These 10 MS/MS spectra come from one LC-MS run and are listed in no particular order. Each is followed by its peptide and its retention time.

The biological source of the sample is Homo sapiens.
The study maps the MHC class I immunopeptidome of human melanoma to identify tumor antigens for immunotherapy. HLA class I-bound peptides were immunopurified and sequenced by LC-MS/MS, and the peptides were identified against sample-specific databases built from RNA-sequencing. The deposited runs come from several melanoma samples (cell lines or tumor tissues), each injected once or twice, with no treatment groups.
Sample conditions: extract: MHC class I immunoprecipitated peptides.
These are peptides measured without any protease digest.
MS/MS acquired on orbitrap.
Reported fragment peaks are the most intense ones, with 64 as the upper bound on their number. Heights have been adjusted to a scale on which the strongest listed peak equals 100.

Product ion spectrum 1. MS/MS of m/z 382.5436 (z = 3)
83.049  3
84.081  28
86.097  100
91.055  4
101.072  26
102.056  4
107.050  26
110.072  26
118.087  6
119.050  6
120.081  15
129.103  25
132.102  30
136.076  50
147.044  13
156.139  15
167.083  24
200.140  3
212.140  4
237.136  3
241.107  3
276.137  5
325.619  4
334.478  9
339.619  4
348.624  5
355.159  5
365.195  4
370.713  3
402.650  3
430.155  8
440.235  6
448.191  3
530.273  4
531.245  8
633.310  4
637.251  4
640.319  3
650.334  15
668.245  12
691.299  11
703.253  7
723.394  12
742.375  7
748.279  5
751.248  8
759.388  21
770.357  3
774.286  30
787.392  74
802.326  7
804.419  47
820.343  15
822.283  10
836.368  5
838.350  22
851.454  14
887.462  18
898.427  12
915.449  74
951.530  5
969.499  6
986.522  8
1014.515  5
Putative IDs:
* KM(+15.99)FQVHQVL (99%)
Fragment annotation: 132.102 is y1; 276.137 is b2; 650.334 is b5; 787.392 is b6; 915.449 is b7; 1014.515 is b8; 212.140 is b2-64; 633.310 is b5-17; 723.394 is b6-64; 770.357 is b6-17; 851.454 is b7-64; 898.427 is b7-17; 986.522 is a8; 365.195 is internal QVH; 84.081 is immonium K-17; 86.097 is immonium L/I; 101.072 is immonium Q; 110.072 is immonium H; 120.081 is immonium F
RT (min): 48.4

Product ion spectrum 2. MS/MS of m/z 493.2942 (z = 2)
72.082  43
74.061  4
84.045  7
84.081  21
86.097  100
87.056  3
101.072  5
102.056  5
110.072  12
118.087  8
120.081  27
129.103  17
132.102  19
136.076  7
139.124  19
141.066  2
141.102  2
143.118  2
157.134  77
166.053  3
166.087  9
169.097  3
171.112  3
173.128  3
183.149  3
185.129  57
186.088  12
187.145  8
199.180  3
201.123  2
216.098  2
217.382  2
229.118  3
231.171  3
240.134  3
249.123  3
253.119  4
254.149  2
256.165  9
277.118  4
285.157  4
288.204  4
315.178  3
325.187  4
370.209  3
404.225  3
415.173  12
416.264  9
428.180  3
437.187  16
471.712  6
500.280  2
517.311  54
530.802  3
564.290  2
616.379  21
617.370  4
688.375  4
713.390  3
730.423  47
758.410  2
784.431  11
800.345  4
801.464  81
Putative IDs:
* ALANVTQRL (99%)
Fragment annotation: 132.102 is y1; 288.204 is y2; 416.264 is y3; 517.311 is y4; 616.379 is y5; 730.423 is y6; 801.464 is y7; 185.129 is b2; 256.165 is b3; 370.209 is b4; 500.280 is y4-17; 713.390 is y6-17; 784.431 is y7-17; 157.134 is a2; 173.128 is internal VT-28; 186.088 is internal AN; 201.123 is internal VT; 285.157 is internal ANV; 72.082 is immonium V; 74.061 is immonium T; 84.045 is immonium Q-17; 86.097 is immonium L/I; 87.056 is immonium N; 101.072 is immonium Q
RT (min): 53.9

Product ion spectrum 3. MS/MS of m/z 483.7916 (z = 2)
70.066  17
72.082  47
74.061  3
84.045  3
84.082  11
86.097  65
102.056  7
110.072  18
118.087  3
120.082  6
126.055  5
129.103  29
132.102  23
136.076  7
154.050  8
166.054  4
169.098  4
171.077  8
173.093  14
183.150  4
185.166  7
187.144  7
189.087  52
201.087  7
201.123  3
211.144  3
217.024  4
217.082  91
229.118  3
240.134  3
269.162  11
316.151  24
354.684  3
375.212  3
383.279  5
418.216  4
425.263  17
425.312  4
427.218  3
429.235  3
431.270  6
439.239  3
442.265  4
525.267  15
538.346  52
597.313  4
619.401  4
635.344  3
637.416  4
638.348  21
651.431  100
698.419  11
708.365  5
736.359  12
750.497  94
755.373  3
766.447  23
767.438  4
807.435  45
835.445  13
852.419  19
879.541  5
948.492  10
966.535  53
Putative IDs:
* SEVLLRHI (99%)
Fragment annotation: 132.102 is y1; 269.162 is y2; 425.263 is y3; 538.346 is y4; 651.431 is y5; 750.497 is y6; 879.541 is y7; 217.082 is b2; 316.151 is b3; 429.235 is b4; 698.419 is b6; 431.270 is y7-18^2; 189.087 is a2; 201.123 is internal EV-28; 229.118 is internal EV; 383.279 is internal LLR; 72.082 is immonium V; 84.045 is immonium E-18; 86.097 is immonium L/I; 102.056 is immonium E; 110.072 is immonium H
RT (min): 50.1

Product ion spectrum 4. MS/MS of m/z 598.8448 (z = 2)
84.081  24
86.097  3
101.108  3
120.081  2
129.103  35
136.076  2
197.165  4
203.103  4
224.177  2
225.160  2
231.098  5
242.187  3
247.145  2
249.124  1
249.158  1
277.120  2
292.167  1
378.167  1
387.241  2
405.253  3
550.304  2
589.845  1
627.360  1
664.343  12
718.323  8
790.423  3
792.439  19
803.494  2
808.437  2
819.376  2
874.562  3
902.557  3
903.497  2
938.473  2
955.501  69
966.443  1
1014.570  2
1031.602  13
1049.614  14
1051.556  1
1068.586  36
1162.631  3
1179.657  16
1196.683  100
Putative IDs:
* KLYKNRVEF (99%)
Fragment annotation: 550.304 is y4; 664.343 is y5; 792.439 is y6; 955.501 is y7; 1068.586 is y8; 242.187 is b2; 405.253 is b3; 803.494 is b6; 902.557 is b7; 1031.602 is b8; 277.120 is y2-18; 938.473 is y7-17; 1051.556 is y8-17; 224.177 is b2-18; 225.160 is b2-17; 387.241 is b3-18; 1014.570 is b8-17; 101.108 is a1; 874.562 is a7; 589.845 is parent-18^2; 1196.683 is parent; 292.167 is internal YK; 84.081 is immonium K-17; 86.097 is immonium L/I; 120.081 is immonium F; 136.076 is immonium Y
Probably mixed in: TEFTPTEKDE, 2+, precursor 598.77. Ions: 231.098 is b2; 378.167 is b3; 718.323 is y6; 819.376 is y7; 966.443 is y8
RT (min): 36.2

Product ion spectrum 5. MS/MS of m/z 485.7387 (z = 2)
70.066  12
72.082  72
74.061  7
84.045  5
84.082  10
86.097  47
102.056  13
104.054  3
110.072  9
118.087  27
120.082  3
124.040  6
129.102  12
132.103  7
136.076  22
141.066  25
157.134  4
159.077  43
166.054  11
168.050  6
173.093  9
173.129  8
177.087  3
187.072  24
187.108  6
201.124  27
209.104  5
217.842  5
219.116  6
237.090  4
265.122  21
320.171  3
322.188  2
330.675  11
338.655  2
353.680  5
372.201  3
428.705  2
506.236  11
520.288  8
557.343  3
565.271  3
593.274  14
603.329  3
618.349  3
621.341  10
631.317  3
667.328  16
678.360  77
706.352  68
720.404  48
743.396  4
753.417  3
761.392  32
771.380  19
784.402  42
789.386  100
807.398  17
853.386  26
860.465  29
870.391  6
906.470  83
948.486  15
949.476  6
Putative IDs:
* GEYRSLM(+15.99)V (99%)
Fragment annotation: 118.087 is y1; 265.122 is y2; 621.341 is y5; 784.402 is y6; 187.072 is b2; 506.236 is b4; 593.274 is b5; 706.352 is b6; 353.680 is b6^2; 853.386 is b7; 201.124 is y2-64; 557.343 is y5-64; 603.329 is y5-18; 720.404 is y6-64; 789.386 is b7-64; 159.077 is a2; 565.271 is a5; 678.360 is a6; 520.288 is internal YRSL; 72.082 is immonium V; 84.045 is immonium E-18; 86.097 is immonium L/I; 102.056 is immonium E; 104.054 is immonium M; 136.076 is immonium Y
RT (min): 47.7

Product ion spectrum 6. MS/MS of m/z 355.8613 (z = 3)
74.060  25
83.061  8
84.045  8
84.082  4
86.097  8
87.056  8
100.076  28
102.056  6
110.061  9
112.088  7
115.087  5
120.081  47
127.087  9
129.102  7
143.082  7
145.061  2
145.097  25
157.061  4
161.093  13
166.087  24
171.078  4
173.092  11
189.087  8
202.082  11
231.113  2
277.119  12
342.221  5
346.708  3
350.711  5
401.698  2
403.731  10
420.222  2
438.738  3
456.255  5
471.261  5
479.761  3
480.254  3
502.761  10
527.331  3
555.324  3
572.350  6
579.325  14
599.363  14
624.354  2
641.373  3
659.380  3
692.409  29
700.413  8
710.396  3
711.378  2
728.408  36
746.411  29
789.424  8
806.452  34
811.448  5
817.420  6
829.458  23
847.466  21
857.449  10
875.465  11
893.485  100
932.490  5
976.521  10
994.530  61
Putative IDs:
* ATSNIRKEF (99%)
Fragment annotation: 166.087 is y1; 579.325 is y4; 692.409 is y5; 346.708 is y5^2; 806.452 is y6; 403.731 is y6^2; 893.485 is y7; 994.530 is y8; 173.092 is b2; 277.119 is y2-18; 789.424 is y6-17; 976.521 is y8-18; 145.097 is a2; 161.093 is internal TS-28; 171.078 is internal TS-18; 189.087 is internal TS; 202.082 is internal SN; 527.331 is internal IRKE; 74.060 is immonium T; 84.045 is immonium E-18; 84.082 is immonium K-17; 86.097 is immonium L/I; 87.056 is immonium N; 102.056 is immonium E; 112.088 is immonium R-17; 120.081 is immonium F
RT (min): 31.7

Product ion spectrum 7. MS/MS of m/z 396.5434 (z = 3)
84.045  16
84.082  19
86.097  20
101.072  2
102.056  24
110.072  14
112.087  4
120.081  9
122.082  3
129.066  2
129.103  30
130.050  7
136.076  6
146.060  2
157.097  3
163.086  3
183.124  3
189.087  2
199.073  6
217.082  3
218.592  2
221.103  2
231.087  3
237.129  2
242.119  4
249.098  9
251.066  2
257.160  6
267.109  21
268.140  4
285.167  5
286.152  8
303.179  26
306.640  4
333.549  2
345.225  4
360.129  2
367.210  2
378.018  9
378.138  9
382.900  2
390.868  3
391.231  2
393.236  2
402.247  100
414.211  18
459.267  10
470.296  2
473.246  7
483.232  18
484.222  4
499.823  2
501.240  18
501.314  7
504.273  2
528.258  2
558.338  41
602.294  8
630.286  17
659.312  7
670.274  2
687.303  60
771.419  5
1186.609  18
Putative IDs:
* REQSEGVGARV (99%)
Fragment annotation: 345.225 is y3; 402.247 is y4; 501.314 is y5; 558.338 is y6; 286.152 is b2; 414.211 is b3; 501.240 is b4; 630.286 is b5; 687.303 is b6; 257.160 is y2-17; 268.140 is b2-18; 483.232 is b4-18; 242.119 is b4-18^2; 306.640 is b5-18^2; 670.274 is b6-17; 473.246 is a4; 602.294 is a5; 659.312 is a6; 390.868 is parent-17^3; 129.066 is internal GA; 129.103 is internal GV-28; 157.097 is internal GV; 189.087 is internal SE-28; 199.073 is internal SE-18; 217.082 is internal SE; 285.167 is internal GAR; 84.045 is immonium E-18; 101.072 is immonium Q; 102.056 is immonium E; 112.087 is immonium R-17
RT (min): 24.9

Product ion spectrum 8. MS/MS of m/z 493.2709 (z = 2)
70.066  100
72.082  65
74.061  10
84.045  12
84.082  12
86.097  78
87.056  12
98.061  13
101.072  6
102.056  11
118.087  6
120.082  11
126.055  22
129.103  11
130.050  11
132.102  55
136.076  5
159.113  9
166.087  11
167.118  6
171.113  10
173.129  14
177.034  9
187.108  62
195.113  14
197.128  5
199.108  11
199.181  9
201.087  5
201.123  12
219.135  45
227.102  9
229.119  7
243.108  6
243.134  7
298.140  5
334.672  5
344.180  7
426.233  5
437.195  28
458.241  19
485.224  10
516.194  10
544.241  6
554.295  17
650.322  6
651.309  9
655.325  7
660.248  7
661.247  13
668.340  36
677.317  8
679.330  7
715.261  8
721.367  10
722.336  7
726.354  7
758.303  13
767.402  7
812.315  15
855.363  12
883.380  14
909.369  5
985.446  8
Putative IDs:
* TPINQNVSL (99%)
Fragment annotation: 132.102 is y1; 219.135 is y2; 199.108 is b2; 426.233 is b4; 554.295 is b5; 668.340 is b6; 767.402 is b7; 201.123 is y2-18; 650.322 is b6-18; 651.309 is b6-17; 74.061 is a1; 171.113 is a2; 159.113 is internal VS-28; 187.108 is internal VS; 243.108 is internal NQ; 70.066 is immonium P; 72.082 is immonium V; 84.045 is immonium Q-17; 86.097 is immonium L/I; 87.056 is immonium N; 101.072 is immonium Q
RT (min): 61.0

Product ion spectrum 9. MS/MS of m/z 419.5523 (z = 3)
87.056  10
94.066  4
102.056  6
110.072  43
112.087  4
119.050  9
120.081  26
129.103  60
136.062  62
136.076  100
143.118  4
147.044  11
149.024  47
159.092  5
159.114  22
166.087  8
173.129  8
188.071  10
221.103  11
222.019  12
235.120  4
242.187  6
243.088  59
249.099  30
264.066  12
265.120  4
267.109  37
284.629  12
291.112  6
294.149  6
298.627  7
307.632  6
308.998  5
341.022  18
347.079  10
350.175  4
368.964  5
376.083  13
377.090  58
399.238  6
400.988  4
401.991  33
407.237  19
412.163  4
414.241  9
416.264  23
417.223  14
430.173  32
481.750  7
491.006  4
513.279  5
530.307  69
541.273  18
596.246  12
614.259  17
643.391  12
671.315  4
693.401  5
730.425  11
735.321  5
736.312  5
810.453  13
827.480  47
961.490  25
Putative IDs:
* YEHPSINQRI (99%)
Fragment annotation: 416.264 is y3; 530.307 is y4; 643.391 is y5; 730.425 is y6; 827.480 is y7; 414.241 is y7^2; 430.173 is b3; 614.259 is b5; 307.632 is b5^2; 399.238 is y3-17; 513.279 is y4-17; 810.453 is y7-17; 412.163 is b3-18; 596.246 is b5-18; 298.627 is b5-18^2; 265.120 is a2; 87.056 is immonium N; 102.056 is immonium E; 110.072 is immonium H; 112.087 is immonium R-17; 136.076 is immonium Y
RT (min): 43.0

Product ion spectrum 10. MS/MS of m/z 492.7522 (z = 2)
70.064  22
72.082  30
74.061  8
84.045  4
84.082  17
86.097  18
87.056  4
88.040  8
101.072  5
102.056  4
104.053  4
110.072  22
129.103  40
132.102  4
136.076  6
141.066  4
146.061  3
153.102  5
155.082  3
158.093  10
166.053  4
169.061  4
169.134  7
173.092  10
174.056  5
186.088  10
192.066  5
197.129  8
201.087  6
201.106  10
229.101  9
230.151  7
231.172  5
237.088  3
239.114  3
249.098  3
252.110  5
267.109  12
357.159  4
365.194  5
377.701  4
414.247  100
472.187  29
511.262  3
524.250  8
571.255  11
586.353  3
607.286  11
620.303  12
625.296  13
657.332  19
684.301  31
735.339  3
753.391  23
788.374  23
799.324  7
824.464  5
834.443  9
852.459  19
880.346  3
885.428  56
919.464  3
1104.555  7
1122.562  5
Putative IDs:
* VPMQDPRAA (98%)
Fragment annotation: 414.247 is y4; 657.332 is y6; 788.374 is y7; 885.428 is y8; 197.129 is b2; 571.255 is b5; 511.262 is y5-18; 169.134 is a2; 357.159 is internal PMQ; 472.187 is internal PMQD; 70.064 is immonium P; 72.082 is immonium V; 84.045 is immonium Q-17; 88.040 is immonium D; 101.072 is immonium Q; 104.053 is immonium M
RT (min): 34.9